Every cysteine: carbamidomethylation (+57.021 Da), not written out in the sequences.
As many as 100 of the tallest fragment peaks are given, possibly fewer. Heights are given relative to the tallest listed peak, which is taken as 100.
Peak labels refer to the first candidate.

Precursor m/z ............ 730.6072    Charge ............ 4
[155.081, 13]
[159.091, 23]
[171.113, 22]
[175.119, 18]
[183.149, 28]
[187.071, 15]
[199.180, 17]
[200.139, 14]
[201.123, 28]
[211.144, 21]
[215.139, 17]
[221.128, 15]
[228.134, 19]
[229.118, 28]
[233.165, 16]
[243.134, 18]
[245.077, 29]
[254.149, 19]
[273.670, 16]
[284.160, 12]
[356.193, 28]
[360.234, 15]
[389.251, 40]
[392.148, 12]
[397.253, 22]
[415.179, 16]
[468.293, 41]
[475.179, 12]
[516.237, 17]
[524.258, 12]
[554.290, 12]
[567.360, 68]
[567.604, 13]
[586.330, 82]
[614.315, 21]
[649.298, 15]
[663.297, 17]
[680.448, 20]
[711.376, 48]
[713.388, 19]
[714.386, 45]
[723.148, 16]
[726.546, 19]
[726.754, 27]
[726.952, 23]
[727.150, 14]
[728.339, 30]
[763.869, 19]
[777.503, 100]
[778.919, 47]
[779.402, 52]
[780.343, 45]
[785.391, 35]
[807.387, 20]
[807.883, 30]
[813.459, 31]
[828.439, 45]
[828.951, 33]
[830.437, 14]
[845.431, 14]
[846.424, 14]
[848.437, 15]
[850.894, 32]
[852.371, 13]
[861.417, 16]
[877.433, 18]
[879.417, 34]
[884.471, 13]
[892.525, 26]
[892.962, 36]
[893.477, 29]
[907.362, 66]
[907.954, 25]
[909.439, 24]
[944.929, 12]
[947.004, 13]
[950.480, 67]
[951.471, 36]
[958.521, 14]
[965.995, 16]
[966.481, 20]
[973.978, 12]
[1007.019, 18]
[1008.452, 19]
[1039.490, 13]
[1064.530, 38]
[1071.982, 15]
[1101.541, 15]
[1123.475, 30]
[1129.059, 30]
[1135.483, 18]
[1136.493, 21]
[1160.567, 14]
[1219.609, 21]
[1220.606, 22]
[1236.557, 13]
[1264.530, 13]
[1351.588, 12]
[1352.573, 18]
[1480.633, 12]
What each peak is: 397.253 = y3+ +HLK, 468.293 = y4+ +A, 567.360 = y5+ +V, 680.448 = y6+ +L, 777.503 = y7+ +P, 389.251 = y7++, 892.525 = y8+ +D, 713.388 = y12++, 778.919 = y13++ +M, 828.439 = y14++ +V, 892.962 = y15++ +E, 950.480 = y16++ +D, 1007.019 = y17++ +L, 1064.530 = y18++ +D, 1129.059 = y19++ +E, 171.113 = b2+ +IG, 415.179 = b4+ +ED, 516.237 = b5+ +T, 663.297 = b6+ +F, 907.362 = b8+ +ED, 1135.483 = b10+ +LD, 1264.530 = b11+ +E, 1071.982 = b18++, 884.471 = y15-NH3++, 1136.493 = b10+ iso1
ID: IGEDTFEDLDEVMDRYVDPLVAHLK - 99%
Elemental formula: C129H199N31O44S | Mass error: -0.4 ppm | Intensity explained: 34% | Bonds covered: 17 of 24 | Neutral mass: 2918.400 Da | Order not shown by the fragments: I1-G2, E3-D4, D14-V17, H23-K25

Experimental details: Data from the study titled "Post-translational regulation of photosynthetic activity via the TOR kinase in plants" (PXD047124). The sample is from Nicotiana benthamiana. Recorded for this sample: material: leaf; treatment: vehicle (DMSO). Proteolysis was carried out with trypsin. Fragment spectra were generated by HCD and measured on Q Exactive.